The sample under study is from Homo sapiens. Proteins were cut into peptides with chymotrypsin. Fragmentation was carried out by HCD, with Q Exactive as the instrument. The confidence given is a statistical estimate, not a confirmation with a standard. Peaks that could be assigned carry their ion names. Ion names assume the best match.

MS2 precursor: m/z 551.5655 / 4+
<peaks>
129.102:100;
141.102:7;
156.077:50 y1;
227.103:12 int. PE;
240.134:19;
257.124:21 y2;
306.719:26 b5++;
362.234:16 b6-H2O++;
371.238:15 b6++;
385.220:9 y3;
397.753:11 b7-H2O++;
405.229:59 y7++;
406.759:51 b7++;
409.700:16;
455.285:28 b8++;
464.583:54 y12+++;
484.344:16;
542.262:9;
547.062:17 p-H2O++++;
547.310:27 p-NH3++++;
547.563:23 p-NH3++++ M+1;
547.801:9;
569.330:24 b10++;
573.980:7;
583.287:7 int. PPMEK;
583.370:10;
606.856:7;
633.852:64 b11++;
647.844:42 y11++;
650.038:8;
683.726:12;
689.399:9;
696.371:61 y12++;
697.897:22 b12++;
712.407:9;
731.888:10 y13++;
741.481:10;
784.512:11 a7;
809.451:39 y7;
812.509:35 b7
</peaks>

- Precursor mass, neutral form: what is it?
  The m/z less the proton mass (1.00728), all multiplied by 4, is 2202.233 Da.

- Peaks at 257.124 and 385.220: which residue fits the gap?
  They sit 128.096 apart, and that matches lysine (K) (residue mass 128.095).

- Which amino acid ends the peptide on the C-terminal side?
  H (histidine).

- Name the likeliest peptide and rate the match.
  RKAKKEAPPMEKPEVVKTH (0.99)

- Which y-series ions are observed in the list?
  y1, y2, y3, y7, y11, y12 and y13.

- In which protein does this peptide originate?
  Small ribosomal subunit protein uS19 (RPS15, P62841), residues 61 to 79.